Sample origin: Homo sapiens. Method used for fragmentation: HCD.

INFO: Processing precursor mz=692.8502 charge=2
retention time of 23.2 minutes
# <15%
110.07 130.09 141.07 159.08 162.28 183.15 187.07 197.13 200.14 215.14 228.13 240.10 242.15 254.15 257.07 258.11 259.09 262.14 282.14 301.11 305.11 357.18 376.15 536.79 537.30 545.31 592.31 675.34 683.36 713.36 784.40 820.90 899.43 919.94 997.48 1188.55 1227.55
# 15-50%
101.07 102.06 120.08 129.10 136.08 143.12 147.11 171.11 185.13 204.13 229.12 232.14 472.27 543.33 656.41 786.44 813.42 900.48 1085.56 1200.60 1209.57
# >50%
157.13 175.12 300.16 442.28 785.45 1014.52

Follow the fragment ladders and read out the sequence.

The neutral mass of the precursor (m/z 692.8502, 2+) is 1383.686 Da.

y ladder, read from the C-terminal end, beginning with water plus a proton (19.018):
y1 175.12: +156.10 = R
y2 232.14: +57.02 = G
y4 442.28: +210.14 = a gap that may be L/I + P (this step gives no order)
y5 543.33: +101.05 = T
y6 656.41: +113.08 = L/I
y7 785.45: +129.04 = E
y8 900.48: +115.03 = D
y9 1014.52: +114.04 = N
y10 1085.56: +71.04 = A
y11 1200.60: +115.04 = D
Delta (MH+ - last y): 184.09 = a gap that may be P + S (this step gives no order)

Start at 1.007 (a proton) and follow the b series from the N-terminus:
b2 185.13: +184.12 = a gap that may be A + L/I (this step gives no order)
b3 300.16: +115.03 = D

These singly charged ions give only part of the sequence: [184.12 Da]DANDELT[210.14 Da]GR. Leu and Ile weigh the same, so both are written L.

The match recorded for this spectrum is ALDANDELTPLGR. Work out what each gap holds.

184.12: AL, 184.121 by calculation
210.14: PL, 210.137 by calculation
Calculated mass 1383.699 Da; observed 1383.686 Da.

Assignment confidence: good
Annotation: 175.12 is y1, 232.14 is y2, 442.28 is y4, 543.33 is y5, 656.41 is y6, 785.45 is y7, 900.48 is y8, 1014.52 is y9, 1085.56 is y10, 1200.60 is y11, 185.13 is b2, 300.16 is b3, 282.14 is b3-H2O, 157.13 is a2, 143.12 is int(LG-CO), 159.08 is int(DA-CO), 171.11 is int(LG), 187.07 is int(DA), 197.13 is int(LT-H2O), 215.14 is int(LT), 229.12 is int(LD), 301.11 is int(DAN), 102.06 is Imm-E